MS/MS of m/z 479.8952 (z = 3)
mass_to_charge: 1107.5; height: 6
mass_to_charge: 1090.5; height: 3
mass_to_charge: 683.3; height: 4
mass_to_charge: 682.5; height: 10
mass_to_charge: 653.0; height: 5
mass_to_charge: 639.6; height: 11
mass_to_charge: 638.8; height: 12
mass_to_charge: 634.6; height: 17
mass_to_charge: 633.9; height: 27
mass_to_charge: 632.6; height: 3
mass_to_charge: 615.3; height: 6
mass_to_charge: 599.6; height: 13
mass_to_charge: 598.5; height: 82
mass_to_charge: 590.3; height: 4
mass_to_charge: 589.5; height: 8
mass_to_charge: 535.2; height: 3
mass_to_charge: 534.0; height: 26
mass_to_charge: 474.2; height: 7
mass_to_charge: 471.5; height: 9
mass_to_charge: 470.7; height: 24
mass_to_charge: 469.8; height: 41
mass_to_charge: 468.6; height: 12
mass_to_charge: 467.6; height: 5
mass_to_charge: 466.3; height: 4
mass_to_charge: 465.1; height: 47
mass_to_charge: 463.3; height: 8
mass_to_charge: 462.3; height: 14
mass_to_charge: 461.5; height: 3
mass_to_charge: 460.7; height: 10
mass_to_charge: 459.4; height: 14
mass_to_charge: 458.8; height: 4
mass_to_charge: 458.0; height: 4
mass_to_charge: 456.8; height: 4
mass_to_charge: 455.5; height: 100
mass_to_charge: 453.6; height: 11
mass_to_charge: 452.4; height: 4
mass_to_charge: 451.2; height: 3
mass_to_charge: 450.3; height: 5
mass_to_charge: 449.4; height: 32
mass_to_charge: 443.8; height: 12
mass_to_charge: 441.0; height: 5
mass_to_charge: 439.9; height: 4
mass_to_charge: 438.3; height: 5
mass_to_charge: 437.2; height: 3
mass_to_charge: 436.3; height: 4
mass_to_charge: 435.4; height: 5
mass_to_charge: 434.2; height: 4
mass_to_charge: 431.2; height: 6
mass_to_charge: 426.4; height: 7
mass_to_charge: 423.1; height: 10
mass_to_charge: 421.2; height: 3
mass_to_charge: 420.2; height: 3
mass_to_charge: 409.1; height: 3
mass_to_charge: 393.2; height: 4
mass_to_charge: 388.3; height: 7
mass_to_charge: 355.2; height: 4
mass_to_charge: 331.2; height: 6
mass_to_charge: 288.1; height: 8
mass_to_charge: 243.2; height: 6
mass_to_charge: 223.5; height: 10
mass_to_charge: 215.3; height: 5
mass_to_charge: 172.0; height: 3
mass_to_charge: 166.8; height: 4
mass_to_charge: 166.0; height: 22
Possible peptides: {"[+57.0215]-NAEKYAEEDRR": "leaning"}
Interpreted peaks:
ion	m/z
y2^2	166.0
b1	172.0
b2	243.2
y4^2	288.1
y2	331.2
y6^2	388.3
y10^3 or b7-H2O^2	423.1
y7-H2O^2	460.7
y7^2	469.8
y8^2	534.0
y9-H2O^2	589.5
y9^2	598.5
y10^2	633.9
b9	1107.5

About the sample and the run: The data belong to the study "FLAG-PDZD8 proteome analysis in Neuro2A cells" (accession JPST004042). The sample was taken from Mus musculus. Sample conditions: strain: Neuro2A; material: cells; extract: anti-FLAG immunoprecipitate, SDS-PAGE separated. enzyme=trypsin. The instrument used was LTQ Orbitrap. Fragment tolerance: 0.5 m/z.